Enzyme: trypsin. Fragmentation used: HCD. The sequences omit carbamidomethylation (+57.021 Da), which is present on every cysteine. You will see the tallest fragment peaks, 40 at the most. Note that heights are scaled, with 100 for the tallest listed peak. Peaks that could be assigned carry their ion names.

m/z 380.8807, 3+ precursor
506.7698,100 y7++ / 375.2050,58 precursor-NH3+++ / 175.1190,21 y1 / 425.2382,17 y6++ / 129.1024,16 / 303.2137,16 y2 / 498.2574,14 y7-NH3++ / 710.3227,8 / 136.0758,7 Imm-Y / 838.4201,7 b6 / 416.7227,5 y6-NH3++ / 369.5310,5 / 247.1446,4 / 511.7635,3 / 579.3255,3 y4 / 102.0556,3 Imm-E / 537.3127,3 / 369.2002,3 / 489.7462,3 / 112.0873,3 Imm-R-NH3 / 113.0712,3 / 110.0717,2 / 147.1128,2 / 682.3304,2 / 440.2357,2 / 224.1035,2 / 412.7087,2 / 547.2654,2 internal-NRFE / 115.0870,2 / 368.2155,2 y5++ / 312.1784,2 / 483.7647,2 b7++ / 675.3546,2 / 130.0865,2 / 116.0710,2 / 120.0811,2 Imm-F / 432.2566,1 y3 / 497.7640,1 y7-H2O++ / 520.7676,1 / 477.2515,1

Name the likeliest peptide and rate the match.
KYNRFEKR
Reliability: 99%
Alternative assignments: nothing close

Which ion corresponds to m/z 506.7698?
m/z 506.7698 is due to y7++, that is, the last 7 residues (YNRFEKR), charge 2+.

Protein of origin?
Small ribosomal subunit protein uS17 (RPS11, P62280), residues 98 to 105.

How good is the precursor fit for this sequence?
The mass error is +0.3 ppm, as the calculated m/z is 380.8806.